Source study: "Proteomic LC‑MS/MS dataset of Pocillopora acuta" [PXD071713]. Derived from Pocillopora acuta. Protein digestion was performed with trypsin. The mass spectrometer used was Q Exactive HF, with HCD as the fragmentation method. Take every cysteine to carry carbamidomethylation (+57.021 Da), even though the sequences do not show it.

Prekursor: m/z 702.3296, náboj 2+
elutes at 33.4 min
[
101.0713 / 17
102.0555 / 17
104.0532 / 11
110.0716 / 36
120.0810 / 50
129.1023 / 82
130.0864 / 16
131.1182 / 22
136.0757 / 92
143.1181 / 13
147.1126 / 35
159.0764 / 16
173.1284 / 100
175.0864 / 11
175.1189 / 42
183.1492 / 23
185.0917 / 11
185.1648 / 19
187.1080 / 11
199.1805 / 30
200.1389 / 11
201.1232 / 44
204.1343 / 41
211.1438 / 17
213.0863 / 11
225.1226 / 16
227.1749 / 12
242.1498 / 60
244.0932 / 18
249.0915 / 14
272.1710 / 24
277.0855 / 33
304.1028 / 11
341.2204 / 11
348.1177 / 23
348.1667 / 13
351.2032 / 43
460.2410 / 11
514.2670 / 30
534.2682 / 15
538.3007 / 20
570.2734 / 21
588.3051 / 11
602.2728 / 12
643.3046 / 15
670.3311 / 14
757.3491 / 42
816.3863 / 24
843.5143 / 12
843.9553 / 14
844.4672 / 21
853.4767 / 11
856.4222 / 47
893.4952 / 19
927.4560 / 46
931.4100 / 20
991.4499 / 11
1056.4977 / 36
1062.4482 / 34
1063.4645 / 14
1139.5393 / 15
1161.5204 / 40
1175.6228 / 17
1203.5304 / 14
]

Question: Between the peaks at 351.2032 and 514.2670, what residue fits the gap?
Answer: It works out to 163.0638, which fits tyrosine (Y) (residue mass 163.0633).

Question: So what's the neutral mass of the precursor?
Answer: M = (m/z − 1.00728) × 2 = 1402.645 Da.

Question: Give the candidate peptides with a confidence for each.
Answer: {"SLM[+15.9949]EAVNEYFGK": "high"}

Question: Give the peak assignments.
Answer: imm. E (102.0555), imm. M (104.0532), imm. F (120.0810), y1-H2O (129.1023), y1-NH3 (130.0864), imm. Y (136.0757), y1 (147.1126), a2 (173.1284), y2-NH3 (187.1080), b2 (201.1232), y2 (204.1343), NE internal (244.0932), M[+15.9949]E-CO internal (249.0915), M[+15.9949]E internal (277.0855), y3 (351.2032), y4 (514.2670), y10-CH4SO^2 (570.2734), y10^2 (602.2728), y5 (643.3046), prec-CH4SO^2 (670.3311), y6 (757.3491), y7 (856.4222), y8 (927.4560), y9 (1056.4977), y10-CH4SO (1139.5393), y10 (1203.5304)

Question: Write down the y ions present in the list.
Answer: y1, y2, y3, y4, y5, y6, y7, y8, y9 and y10.

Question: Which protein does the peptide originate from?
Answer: Uncharacterized protein (pdam_00005321, A0A3M6U3G1, Pocillopora damicornis), residues 630 to 641; number of other genes with the same peptide: 1.

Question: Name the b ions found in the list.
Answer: b2.